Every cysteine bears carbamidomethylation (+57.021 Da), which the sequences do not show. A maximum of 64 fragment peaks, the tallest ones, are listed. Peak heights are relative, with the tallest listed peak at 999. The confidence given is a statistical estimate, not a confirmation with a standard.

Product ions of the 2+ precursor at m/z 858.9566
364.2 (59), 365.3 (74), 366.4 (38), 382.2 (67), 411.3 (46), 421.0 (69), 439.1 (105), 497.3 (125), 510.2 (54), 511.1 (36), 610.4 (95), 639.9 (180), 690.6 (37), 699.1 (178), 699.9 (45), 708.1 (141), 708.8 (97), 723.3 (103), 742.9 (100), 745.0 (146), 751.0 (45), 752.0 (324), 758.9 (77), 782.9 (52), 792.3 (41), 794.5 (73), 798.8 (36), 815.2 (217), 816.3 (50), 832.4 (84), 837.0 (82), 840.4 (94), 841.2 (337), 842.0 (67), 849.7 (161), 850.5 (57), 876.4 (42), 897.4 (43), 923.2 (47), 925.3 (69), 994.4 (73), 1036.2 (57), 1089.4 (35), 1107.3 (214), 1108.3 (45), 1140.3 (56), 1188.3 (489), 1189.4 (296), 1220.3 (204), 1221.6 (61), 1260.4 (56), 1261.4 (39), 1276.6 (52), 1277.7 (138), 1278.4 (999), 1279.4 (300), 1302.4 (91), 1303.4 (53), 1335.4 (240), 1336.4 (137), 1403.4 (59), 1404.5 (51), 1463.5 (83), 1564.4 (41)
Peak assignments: y3 382.2; b4-H2O 421.0; b4 439.1; y4 497.3; y5 610.4; y11++ 639.9; y12++ 708.1; y6 723.3; y13-H2O++ 742.9; y13++ 752.0; b7 792.3; y7 794.5; precursor-H2O++ 849.7; b8 923.2; y8 925.3; b9 994.4; b10-H2O 1089.4; b10 1107.3; b10 isotope 1108.3; b11 1220.3; y11-H2O 1260.4; y11 1278.4; y11 isotope 1279.4; b12 1335.4; b12 isotope 1336.4; b13 1463.5
First choice: TLSHPQQMALLDQTK[Label:13C(6)]
P(correct): 0.99
Mods: a heavy SILAC label on K15
Elemental formula: C67[13C]6H123N21O24S
Theoretical neutral mass: 1715.8972 Da
Matched intensity: 53%
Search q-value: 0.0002
Protein match: Talin-1 (Tln1, P26039)
Location: 1752-1766
Species: Mus musculus
Observed mass: 1715.899 Da
Residues the ladder does not order: T1-L2, P5-Q7, T14-K15

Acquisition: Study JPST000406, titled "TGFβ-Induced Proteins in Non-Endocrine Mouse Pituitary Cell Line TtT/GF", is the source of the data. Sample from Mus musculus. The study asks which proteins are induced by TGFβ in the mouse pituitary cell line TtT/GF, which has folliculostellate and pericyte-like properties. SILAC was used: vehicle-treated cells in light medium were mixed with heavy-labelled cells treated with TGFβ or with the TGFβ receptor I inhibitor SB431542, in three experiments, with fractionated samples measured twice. Conditions of this sample: strain: TtT/GF; material: cultured cells; silac mix: vehicle (light) and TGFβ (heavy); fraction: fraction 14. Digestion: trypsin. The peptides were measured on LTQ Orbitrap. Expect fragment mass errors of up to 0.5 m/z.